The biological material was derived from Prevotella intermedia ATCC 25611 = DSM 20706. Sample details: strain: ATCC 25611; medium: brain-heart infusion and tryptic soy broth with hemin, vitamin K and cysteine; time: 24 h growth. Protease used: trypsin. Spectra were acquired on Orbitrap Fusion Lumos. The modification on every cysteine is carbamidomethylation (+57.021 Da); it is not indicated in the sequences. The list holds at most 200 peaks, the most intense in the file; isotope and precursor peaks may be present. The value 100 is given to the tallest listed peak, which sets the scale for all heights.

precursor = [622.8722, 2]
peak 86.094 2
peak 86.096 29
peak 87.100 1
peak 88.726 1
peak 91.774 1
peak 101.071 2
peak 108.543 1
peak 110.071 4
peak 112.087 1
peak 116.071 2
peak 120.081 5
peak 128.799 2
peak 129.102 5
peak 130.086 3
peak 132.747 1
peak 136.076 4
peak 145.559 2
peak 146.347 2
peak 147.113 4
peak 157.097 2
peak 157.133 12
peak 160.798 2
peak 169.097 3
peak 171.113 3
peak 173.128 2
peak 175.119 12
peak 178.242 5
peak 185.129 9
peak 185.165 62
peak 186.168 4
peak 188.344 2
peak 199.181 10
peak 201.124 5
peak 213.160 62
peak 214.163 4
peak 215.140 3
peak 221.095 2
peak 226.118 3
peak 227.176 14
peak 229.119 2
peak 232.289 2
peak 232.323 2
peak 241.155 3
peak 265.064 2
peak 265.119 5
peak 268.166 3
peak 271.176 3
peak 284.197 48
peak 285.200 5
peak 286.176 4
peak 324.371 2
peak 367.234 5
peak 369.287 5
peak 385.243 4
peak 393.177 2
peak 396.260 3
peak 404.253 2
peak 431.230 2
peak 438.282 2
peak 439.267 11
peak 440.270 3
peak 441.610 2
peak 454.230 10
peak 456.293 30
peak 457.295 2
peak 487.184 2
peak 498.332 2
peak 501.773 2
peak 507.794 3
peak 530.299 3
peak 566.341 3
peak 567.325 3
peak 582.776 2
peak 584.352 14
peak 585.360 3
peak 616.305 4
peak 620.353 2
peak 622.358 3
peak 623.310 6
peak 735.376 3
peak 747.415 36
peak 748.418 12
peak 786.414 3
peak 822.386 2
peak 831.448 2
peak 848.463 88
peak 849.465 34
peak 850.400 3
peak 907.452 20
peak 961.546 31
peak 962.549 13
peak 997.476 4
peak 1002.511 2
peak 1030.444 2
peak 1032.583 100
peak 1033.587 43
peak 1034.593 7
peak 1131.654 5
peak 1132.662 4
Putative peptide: IVAITYQPALR, confident, 99%
Chemical formula: C58H97N15O15
Monoisotopic mass: 1243.7289 Da
Matched intensity: 79%
Neutral mass: 1243.730 Da
Order not shown by the fragments: P8-L10
Interpreted peaks: 86.096 (immonium L/I), 87.100 (immonium L/I+i), 101.071 (immonium Q), 112.087 (immonium R-NH3), 136.076 (immonium Y), 157.133 (internal-AI-CO), 169.097 (internal-PA), 171.113 (internal-VA), 175.119 (y1), 185.129 (internal-AI), 185.165 (a2), 186.168 (a2+i), 213.160 (b2), 214.163 (b2+i), 215.140 (internal-IT), 226.118 (internal-QP), 265.119 (internal-TY), 268.166 (internal-AIT-H2O), 271.176 (y2-NH3), 284.197 (b3), 285.200 (b3+i), 286.176 (internal-AIT), 385.243 (internal-VAIT), 393.177 (internal-TYQ), 438.282 (y4-H2O), 439.267 (y4-NH3), 440.270 (y4-NH3+i), 456.293 (y4), 457.295 (y4+i), 498.332 (b5), 507.794 (y9-H2O(2+)), 567.325 (y5-NH3), 584.352 (y5), 585.360 (y5+i), 747.415 (y6), 748.418 (y6+i), 848.463 (y7), 849.465 (y7+i), 961.546 (y8), 962.549 (y8+i), 1032.583 (y9), 1033.587 (y9+i), 1034.593 (y9+2i), 1131.654 (y10), 1132.662 (y10+i)